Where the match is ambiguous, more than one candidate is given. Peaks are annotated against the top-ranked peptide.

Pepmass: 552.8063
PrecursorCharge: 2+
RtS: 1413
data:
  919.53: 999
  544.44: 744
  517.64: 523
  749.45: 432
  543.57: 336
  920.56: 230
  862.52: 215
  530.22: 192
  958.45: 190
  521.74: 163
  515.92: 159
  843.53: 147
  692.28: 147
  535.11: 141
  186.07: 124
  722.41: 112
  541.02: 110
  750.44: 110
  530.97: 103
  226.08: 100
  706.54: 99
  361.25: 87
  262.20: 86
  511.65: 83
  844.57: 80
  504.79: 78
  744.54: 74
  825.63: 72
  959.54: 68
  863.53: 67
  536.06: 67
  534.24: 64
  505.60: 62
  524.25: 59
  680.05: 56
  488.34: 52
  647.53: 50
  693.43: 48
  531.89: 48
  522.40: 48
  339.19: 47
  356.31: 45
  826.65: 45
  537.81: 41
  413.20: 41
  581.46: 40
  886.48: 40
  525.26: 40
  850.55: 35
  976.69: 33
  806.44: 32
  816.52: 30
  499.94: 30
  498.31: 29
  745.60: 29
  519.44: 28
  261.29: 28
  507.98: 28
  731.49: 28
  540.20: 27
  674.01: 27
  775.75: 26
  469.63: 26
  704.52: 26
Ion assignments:
y2 +DK: 262.20
y3 +V: 361.25
y4 +Y: 524.25
y6 +PA: 692.28
y7 +G: 749.45
y8 +I: 862.52
y9 +G: 919.53
b1 +[+57.0215]-K: 186.07
b3 +GI: 356.31
b4 +G: 413.20
b6 +PA: 581.46
b7 +Y: 744.54
b8 +V: 843.53
b9 +D: 958.45
y7-H2O: 731.49
b2-NH3: 226.08
b3-NH3: 339.19
precursor-H2O^2+: 543.57
y6 M+1: 693.43
b7 M+1: 745.60
y7 M+1: 750.44
y8 M+1: 863.53
y9 M+1: 920.56
b9 M+1: 959.54
Top hit: [+57.0215]-KGIGPAYVDK
How sure: 55%
Next best: K[+57.0215]GIGPAYVDK (20%); none of these (25%)

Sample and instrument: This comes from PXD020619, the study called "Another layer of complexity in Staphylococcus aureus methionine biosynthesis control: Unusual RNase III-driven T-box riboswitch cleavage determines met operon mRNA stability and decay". Organism of origin: Staphylococcus aureus subsp. aureus str. Newman. Recorded for this sample: strain: Newman; material: cells; medium: chemically defined medium without methionine; treatment: methionine addition after methionine deprivation; dose: 10 mM methionine; time: 60 min after methionine addition; method: Orbitrap Elite, label-free. The digest was prepared with trypsin. Frag. method: CID. Fragment tolerance: 0.5 m/z.